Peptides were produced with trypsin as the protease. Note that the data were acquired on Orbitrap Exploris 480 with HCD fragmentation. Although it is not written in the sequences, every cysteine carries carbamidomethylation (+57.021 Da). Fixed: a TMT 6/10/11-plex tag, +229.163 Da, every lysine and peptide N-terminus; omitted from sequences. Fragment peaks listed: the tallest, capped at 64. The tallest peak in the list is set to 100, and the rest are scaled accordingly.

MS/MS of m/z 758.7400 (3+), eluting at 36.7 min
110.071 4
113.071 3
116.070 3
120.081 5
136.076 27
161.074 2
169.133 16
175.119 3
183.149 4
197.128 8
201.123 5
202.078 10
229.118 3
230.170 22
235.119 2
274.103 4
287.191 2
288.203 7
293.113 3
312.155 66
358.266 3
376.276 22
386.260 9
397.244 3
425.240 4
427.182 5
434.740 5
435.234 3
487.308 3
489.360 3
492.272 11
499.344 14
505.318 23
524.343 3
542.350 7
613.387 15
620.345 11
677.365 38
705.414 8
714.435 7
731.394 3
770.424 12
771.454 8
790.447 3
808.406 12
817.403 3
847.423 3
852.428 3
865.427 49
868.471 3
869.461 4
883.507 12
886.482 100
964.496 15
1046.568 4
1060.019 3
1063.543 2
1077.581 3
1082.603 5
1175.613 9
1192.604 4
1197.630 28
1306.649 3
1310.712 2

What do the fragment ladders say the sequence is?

Neutral precursor mass: 2273.198 Da, from m/z 758.7400 at charge 3+.

For the y series, read from the C-terminus and start from water plus a proton (19.018):
y1 376.276: +357.258 = K(+229.16)
y2 505.318: +129.042 = E
y3 620.345: +115.027 = D
y4 677.365: +57.020 = G
y5 808.406: +131.041 = M
y6 865.427: +57.021 = G
y7 964.496: +99.069 = V
y8 1077.581: +113.085 = L/I
y9 1192.604: +115.023 = D
Remaining mass between the last y ion and MH+: 1081.60 = a stretch of undetermined residues

b ladder as read from the N-terminus, with a proton (1.007) as the base:
b1 287.191: +286.184 = G with the terminal +229.16
b2 386.260: +99.069 = V
b3 499.344: +113.084 = L/I
b4 613.387: +114.043 = N
b5 714.435: +101.048 = T
b6 771.454: +57.019 = G
b7 886.482: +115.028 = D
b9 1082.603: +196.121 = tentatively P + V, order unknown
b10 1197.630: +115.027 = D
b11 1310.712: +113.082 = L/I

So far the sequence reads GVLNTGD{196.121}DLVGMGDEK, with masses in place of the unread parts. L is written for L/I.

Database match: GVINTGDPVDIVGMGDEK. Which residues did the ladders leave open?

PV accounts for the 196.121 gap (calc. 196.121).
The whole peptide comes to 2273.198 Da, against 2273.198 measured.

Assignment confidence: firm
Peaks accounted for: 169.133: int(PV-CO), 197.128: int(PV), 201.123: int(DI-CO), 229.118: int(DI), 230.170: cleaved tag, 274.103: int(TGD), 287.191: b1, 312.155: int(DPV), 358.266: a2, 376.276: y1, 386.260: b2, 425.240: int(PVDI), 427.182: int(DPVD), 487.308: y2-H2O, 499.344: b3, 505.318: y2, 613.387: b4, 620.345: y3, 677.365: y4, 714.435: b5, 771.454: b6, 808.406: y5, 847.423: y6-H2O, 865.427: y6, 868.471: b7-H2O, 869.461: b7-NH3, 886.482: b7, 964.496: y7, 1077.581: y8, 1082.603: b9, 1192.604: y9, 1197.630: b10, 1310.712: b11